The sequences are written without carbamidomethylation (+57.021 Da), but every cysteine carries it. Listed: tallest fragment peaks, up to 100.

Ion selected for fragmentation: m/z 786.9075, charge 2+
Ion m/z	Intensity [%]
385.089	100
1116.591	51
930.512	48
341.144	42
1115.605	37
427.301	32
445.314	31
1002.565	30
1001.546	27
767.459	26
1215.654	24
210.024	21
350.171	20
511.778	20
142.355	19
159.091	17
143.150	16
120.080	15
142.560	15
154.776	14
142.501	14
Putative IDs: {"VDGSVNAYAINVSQK[+8.0142]": "probable, 90%"}
Calculated mass: 1571.8035 Da
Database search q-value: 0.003
Protein match: U4/U6.U5 small nuclear ribonucleoprotein 27 kDa protein (SNRNP27, Q8WVK2)
Neutral mass: 1571.800 Da
Order taken from the database: V1-V5, A9-K15
Matched peaks: {"b4-H2O": 341.144, "y7": 767.459, "y8": 930.512, "y9": 1001.546, "y10": 1115.605}

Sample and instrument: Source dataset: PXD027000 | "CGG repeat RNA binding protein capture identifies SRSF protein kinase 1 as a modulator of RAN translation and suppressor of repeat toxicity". Organism: Homo sapiens. The study captures proteins bound to CGG repeat RNA inside cells to find regulators of repeat-associated non-AUG (RAN) translation in FXTAS. HEK293T cells were SILAC-labelled, with light cells expressing a PP7-tagged AUG-nLuc control RNA, medium cells a CGG100 repeat RNA and heavy cells a GGGGCC70 repeat RNA. Tagged RNAs were pulled down via FLAG-tagged PP7 coat protein under basal conditions or after thapsigargin-induced stress, in two independent experiments. Digestion enzyme: trypsin. Instrument = Orbitrap Fusion; fragmentation = HCD.